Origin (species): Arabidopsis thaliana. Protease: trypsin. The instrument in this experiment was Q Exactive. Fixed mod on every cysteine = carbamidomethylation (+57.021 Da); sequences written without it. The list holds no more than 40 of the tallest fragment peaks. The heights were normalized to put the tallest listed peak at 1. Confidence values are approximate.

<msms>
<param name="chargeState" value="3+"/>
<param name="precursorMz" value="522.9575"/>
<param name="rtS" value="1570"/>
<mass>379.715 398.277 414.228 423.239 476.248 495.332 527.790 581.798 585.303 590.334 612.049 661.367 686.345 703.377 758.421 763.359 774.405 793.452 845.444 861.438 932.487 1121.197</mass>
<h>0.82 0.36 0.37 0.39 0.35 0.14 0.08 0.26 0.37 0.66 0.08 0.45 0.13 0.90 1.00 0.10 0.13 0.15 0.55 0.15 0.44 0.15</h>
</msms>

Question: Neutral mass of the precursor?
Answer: 1565.851 Da, which is the difference m/z − 1.00728 multiplied by 3.

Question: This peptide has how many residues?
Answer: A total of 15 residues.

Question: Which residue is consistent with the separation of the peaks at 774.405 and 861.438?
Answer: Peak-to-peak difference 87.033; matches serine (S), residue mass 87.032.

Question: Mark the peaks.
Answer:
| m/z | ion |
|---|---|
| 476.248 | y4+ |
| 703.377 | y6+ +NL |
| 774.405 | y7+ +A |
| 861.438 | y8+ +S |
| 585.303 | y11++ +PPN |
| 398.277 | b4+ |
| 495.332 | b5+ +P |
| 793.452 | b8+ +PNS |
| 661.367 | b13++ |
| 686.345 | y6-NH3+ |

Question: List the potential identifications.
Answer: KIGVPPNSANLTEAR - 99%

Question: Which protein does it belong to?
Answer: NADH dehydrogenase [ubiquinone] 1 alpha subcomplex subunit 6 (At3g12260, Q9LHI0), residues 9 to 23.

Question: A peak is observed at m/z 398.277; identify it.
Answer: The peak at m/z 398.277 is assigned to b4+, which represents the first 4 residues (KIGV), charge 1+.